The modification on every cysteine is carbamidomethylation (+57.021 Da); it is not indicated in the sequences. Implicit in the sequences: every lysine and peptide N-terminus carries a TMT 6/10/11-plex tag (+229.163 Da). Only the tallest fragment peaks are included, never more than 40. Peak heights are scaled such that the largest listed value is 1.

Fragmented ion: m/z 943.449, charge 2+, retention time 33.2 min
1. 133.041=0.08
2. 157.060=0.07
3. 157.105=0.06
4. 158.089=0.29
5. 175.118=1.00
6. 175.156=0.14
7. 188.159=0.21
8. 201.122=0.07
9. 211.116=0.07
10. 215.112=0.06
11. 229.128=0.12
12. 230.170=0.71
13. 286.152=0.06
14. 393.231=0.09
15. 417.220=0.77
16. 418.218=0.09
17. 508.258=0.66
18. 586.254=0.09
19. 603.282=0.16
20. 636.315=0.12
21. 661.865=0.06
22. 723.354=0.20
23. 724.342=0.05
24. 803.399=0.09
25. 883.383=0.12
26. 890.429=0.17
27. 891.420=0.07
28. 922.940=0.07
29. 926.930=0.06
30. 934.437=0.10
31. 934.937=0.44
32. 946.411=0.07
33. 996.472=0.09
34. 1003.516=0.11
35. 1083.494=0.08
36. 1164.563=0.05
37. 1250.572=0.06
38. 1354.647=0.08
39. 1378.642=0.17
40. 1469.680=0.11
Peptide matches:
  YDQSCLSSLADNGAR (confidence 0.99)
Monoisotopic mass: 1884.8839 Da
Matched intensity: 80%
Bond coverage: 11 of 14
From protein: ALA-interacting subunit (HaLaN_06286, A0A699YV49)
Protein positions: 66-80
Measured neutral mass: 1884.883 Da
Fragment assignments: y1 (175.118), y4 (417.220), y6 (603.282), y8 (803.399), y9 (890.429), y10 (1003.516), y12 (1250.572), y13 (1378.642), b1 (393.231), b2 (508.258), b3 (636.315), b4 (723.354), b5 (883.383), b6 (996.472), b7 (1083.494), b10 (1354.647), b11 (1469.680), y2-NH3 (229.128), y3-NH3 (286.152), y6-NH3 (586.254), parent-H2O(2+) (934.437), parent-NH3(2+) (934.937), int. LS (201.122), imm C(cam) (133.041), cleaved tag (230.170)

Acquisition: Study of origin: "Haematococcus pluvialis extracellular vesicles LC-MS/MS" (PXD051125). Sample conditions: organism: Haematococcus pluvialis; material: extracellular vesicles from culture medium; treatment: high light (350 µmol/m2/s) and sodium acetate (45 mM) stress; extract: exosome protein extraction kit, tryptic peptides; method: TMT labelling, HPLC fractionation, LC-MS/MS. The proteins had been digested by trypsin.